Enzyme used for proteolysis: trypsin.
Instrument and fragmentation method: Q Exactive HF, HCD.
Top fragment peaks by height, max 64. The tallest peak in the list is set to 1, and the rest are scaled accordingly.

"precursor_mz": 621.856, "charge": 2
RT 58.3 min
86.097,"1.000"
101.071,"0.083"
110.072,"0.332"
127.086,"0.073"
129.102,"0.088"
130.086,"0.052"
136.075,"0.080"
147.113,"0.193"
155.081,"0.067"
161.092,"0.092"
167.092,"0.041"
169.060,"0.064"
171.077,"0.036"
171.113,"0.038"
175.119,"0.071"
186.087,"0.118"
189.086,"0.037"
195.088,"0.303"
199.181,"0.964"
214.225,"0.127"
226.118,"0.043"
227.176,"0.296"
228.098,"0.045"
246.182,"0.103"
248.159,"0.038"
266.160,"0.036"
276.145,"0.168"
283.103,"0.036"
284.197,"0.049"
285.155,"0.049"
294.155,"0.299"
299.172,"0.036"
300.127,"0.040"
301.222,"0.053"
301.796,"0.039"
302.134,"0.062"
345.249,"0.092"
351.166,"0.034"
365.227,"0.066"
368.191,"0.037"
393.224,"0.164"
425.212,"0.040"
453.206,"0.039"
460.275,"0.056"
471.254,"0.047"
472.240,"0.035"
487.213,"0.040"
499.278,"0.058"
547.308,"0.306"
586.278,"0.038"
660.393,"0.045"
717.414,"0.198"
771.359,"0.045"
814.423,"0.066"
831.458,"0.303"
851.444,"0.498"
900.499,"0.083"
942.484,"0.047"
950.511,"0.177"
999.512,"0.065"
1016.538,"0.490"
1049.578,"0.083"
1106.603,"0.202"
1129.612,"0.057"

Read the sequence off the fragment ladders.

The precursor m/z of 621.856 at charge 2+ translates to a neutral mass of 1241.697 Da.

Take water plus a proton (19.018) as the start and read the y series from the C-terminus:
y1 147.113: +128.095 = K
y2 246.182: +99.069 = V
y3 345.249: +99.067 = V
y4 460.275: +115.026 = D
y5 547.308: +87.033 = S
y6 660.393: +113.085 = L/I
y7 717.414: +57.021 = G
y8 831.458: +114.044 = N
y10 1016.538: +185.080 = a mass that would fit A + N, or G + Q
y11 1129.612: +113.074 = L/I
Delta mass, final y ion to intact peptide (MH+): 113.09 = L/I

Take a proton (1.007) as the start and read the b series from the N-terminus:
b2 227.176: +226.169 = tentatively L/I + L/I
b3 284.197: +57.021 = G

Between the cleavages of b 284.197 and y 831.458, by the precursor mass: 128.06 = Q

Answer: the peptide is ILGQNGISDVVK, with calculated mass 1241.698 Da. Caveat: nothing in these steps tells L from I.

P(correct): 99%
Peaks accounted for: 86.097 imm. L/I, 199.181 a2, 1016.538 y10, 547.308 y5, 831.458 y8, 227.176 b2, 717.414 y7, 147.113 y1, 186.087 GQ internal, 246.182 y2, 345.249 y3, 129.102 y1-H2O, 101.071 imm. Q, 999.512 y10-NH3, 302.134 SDV internal, 1129.612 y11, 460.275 y4, 130.086 y1-NH3, 285.155 NGI internal, 284.197 b3, 471.254 y9-H2O++, 942.484 y9-NH3, 660.393 y6, 171.113 LG internal, 299.172 LGQ internal